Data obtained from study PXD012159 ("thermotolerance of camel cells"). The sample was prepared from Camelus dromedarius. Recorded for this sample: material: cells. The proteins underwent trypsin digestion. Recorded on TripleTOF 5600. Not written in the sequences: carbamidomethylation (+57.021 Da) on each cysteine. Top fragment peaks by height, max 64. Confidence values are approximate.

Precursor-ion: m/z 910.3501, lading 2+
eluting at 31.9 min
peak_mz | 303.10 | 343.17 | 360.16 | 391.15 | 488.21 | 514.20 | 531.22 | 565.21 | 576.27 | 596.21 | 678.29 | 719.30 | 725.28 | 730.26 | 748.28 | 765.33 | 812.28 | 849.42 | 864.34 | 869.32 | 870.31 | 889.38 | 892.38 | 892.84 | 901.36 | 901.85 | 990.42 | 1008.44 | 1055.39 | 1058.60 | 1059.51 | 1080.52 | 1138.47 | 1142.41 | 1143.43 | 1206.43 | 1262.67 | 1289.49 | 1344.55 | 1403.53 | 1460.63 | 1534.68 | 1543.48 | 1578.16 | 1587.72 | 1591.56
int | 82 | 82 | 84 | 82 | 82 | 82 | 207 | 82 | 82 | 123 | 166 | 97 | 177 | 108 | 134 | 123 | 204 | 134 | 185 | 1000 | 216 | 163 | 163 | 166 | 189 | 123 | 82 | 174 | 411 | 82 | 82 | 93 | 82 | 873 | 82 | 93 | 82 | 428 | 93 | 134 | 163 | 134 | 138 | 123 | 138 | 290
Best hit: LDMGNFSWGSECCTR
Estimated confidence: 99%
PTMs: only the fixed ones
Elemental formula: C74H110N22O26S3
Monoisotopic mass: 1818.7124 Da
Backbone bonds with an ion: 10 of 14
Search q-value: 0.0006
From protein: 40S ribosomal protein S8 (Cadr_000013814, A0A5N4DE85)
Position in protein: 60-74
Neutral mass: 1818.686 Da
Marked peaks: y4 (596.21), y5 (725.28), y6 (812.28), y7 (869.32), y8 (1055.39), y9 (1142.41), y10 (1289.49), y11 (1403.53), y13 (1591.56), b3 (360.16), b5 (531.22), b6 (678.29), b7 (765.33), b9 (1008.44), b5-NH3 (514.20), b7-NH3 (748.28), b9-H2O (990.42), precursor-H2O^2 (901.36), precursor-NH3^2 (901.85), y9 iso1 (1143.43)